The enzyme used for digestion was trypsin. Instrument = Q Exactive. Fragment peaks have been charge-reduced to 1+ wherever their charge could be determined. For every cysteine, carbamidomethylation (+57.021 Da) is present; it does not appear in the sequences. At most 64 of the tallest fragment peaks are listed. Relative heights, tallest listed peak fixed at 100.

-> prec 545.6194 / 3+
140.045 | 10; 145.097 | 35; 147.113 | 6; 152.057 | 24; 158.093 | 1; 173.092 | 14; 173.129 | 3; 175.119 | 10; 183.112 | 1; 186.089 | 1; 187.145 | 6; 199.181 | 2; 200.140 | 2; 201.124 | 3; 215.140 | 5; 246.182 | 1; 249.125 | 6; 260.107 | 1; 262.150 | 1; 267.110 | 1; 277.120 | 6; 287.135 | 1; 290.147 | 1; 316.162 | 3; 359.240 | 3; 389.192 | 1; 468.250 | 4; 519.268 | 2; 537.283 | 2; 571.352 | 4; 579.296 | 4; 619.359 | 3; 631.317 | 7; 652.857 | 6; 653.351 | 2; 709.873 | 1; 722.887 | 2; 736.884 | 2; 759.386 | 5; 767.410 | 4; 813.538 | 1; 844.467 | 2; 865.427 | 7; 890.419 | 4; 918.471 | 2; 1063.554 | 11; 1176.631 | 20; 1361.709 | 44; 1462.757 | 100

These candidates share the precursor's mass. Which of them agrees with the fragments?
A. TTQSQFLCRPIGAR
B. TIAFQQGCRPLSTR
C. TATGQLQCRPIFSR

C, namely TATGQLQCRPIFSR. b and y ions matched to peaks: 3 for A, 3 for B and 11 for C.

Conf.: 0.99
Fragment ions: a(2) = 145.097, y(1)-17 = 158.093, b(2) = 173.092, y(1) = 175.119, internal GQ = 186.089, y(2) = 262.150, internal TGQ = 287.135, y(7)^2 = 468.250, y(5) = 619.359, y(10)^2 = 652.857, y(12)-18^2 = 722.887, y(13)^2 = 767.410, y(7)-17 = 918.471, y(8) = 1063.554, y(9) = 1176.631, y(11) = 1361.709, y(12) = 1462.757